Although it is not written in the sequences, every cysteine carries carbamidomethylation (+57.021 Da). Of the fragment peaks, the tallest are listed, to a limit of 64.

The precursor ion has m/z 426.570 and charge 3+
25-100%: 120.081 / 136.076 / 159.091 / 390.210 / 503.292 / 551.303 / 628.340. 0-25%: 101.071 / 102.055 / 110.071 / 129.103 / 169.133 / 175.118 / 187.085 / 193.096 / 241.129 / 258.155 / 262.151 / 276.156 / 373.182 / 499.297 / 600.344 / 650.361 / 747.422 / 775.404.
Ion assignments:
y(1) 175.118
y(2) 262.151
y(3) 390.210
y(4) 503.292
y(5) 650.361
b(2) 258.155
b(4) 499.297
b(5) 628.340
b(6) 775.404
y(3)-NH3 373.182
b(2)-NH3 241.129
a(5) 600.344
immonium Q 101.071
immonium E 102.055
immonium F 120.081
Proposed peptide: TRLQEFLQSR (99%)
Modifications: none | Theoretical neutral mass: 1276.6888 Da | Matched intensity: 69% | Cleavages seen: 7 of 9 | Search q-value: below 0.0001 | Protein's organism: Pseudomonas putida | Observed mass: 1276.688 Da | Order not shown by the fragments: T1-R2, L3-Q4

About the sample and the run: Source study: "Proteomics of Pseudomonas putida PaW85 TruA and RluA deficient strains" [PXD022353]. Derived from Pseudomonas putida KT2440. Experimental condition: strain: PaW85 (KT2440 isogenic); material: whole cells; genotype: wild type; medium: M9 glucose + casamino acids; time: mid-log phase. Peptides were generated by digestion with trypsin. The mass spectrometer used for acquisition was LTQ Orbitrap XL.